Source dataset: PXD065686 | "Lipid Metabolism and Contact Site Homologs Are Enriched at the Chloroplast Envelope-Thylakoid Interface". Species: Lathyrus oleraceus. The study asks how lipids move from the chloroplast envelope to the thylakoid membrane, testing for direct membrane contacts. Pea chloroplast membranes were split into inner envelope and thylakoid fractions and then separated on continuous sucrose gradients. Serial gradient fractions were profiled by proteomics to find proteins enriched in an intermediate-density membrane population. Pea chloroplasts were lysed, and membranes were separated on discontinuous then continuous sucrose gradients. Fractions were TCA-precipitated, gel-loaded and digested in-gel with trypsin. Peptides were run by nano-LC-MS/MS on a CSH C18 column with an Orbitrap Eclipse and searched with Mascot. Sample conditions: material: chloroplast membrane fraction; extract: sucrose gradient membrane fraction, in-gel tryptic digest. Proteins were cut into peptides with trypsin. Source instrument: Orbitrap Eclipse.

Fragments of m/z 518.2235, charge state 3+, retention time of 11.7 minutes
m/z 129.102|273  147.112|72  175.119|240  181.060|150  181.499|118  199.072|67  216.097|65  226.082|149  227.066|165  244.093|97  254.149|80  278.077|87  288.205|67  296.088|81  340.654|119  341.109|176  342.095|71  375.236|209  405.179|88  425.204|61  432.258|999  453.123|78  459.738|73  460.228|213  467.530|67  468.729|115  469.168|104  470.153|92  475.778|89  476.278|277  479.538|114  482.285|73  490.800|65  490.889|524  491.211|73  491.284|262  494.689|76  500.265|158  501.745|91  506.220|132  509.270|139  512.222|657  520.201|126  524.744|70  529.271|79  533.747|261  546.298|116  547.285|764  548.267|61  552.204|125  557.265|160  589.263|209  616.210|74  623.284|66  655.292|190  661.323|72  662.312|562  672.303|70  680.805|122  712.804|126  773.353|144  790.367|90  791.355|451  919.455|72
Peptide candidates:
#1 QDNEM[Oxidation]KEDN[Deamidated]GSIR [99%]
Mods: oxidation on M5 and deamidation on N9; Monoisotopic mass: 1551.6471 Da; Mass error: +1.0 ppm; Matched intensity: 62%; Bond coverage: 11 of 12; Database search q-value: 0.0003; Protein's organism: Pisum sativum; Order not fixed by the main ion series: N3-E4
Annotation: y1 at 175.12 | y2 at 288.21 | y3 at 375.24 | y4 at 432.26 | y5 at 547.29 | y6 at 662.31 | y7 at 791.36 | y8 at 919.46 | y8²⁺ at 460.23 | y9²⁺ at 533.75 | y11²⁺ at 655.29 | y12²⁺ at 712.80 | b2 at 244.09 | y5-H2O at 529.27 | y7-H2O at 773.35 | y9-CH4SO²⁺ at 501.75 | y9-H2O²⁺ at 524.74 | y10-H2O²⁺ at 589.26 | y12-CH4SO²⁺ at 680.81 | b2-H2O at 226.08 | b2-NH3 at 227.07 | b3-NH3 at 341.11 | b4-H2O at 469.17 | b4-NH3 at 470.15 | b5-H2O at 616.21 | b8-H2O²⁺ at 494.69 | b9-H2O²⁺ at 552.20 | a2 at 216.10 | parent-H2O³⁺ at 512.22 | int. EM[Oxidation]K at 405.18